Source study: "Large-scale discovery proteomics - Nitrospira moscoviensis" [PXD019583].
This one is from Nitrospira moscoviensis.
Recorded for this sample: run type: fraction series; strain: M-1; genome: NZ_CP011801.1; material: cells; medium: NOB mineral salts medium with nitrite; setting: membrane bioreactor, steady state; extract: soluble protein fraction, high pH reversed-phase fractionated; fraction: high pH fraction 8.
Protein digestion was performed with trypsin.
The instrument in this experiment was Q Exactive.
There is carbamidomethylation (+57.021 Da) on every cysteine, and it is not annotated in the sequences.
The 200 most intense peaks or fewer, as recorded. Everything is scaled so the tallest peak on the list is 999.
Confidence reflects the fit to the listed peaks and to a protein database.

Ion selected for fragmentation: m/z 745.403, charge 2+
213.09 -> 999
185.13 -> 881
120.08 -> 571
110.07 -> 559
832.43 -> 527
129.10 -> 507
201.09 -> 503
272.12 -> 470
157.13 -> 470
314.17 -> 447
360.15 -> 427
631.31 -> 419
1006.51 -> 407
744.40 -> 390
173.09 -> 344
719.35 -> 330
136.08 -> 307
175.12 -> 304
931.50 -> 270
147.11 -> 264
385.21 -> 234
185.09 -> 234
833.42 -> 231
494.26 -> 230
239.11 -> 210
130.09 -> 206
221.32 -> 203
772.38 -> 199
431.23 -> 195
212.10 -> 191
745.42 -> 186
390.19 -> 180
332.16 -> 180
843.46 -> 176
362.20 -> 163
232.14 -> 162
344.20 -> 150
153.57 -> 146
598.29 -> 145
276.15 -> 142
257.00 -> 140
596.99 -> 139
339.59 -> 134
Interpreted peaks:
- y1 +K, 147.11
- y2 +E, 276.15
- y4 +AF, 494.26
- y5 +H, 631.31
- y7 +VL, 843.46
- b2 +LA, 185.13
- b3 +E, 314.17
- b4 +A, 385.21
- y1-H2O, 129.10
- y1-NH3, 130.09
- a2, 157.13
- int AEA, 272.12
- int VYV, 362.20
- imm. H, 110.07
- imm. F, 120.08
- imm. Y, 136.08
Ranked matches:
1. LAEAVYVLHAFEK: 99%
Formula: C71H108N16O19; Calculated monoisotopic mass: 1488.7977 Da; Backbone bonds with an ion: 8 of 12; From protein: Phage-related protein (NITMOv2_2030, A0A0K2GCY5); Location: 70-82; Protein's organism: Nitrospira moscoviensis; Measured neutral mass: 1488.791 Da; Stretches of unproven order: L1-A2, V5-Y6, V7-L8, A10-F11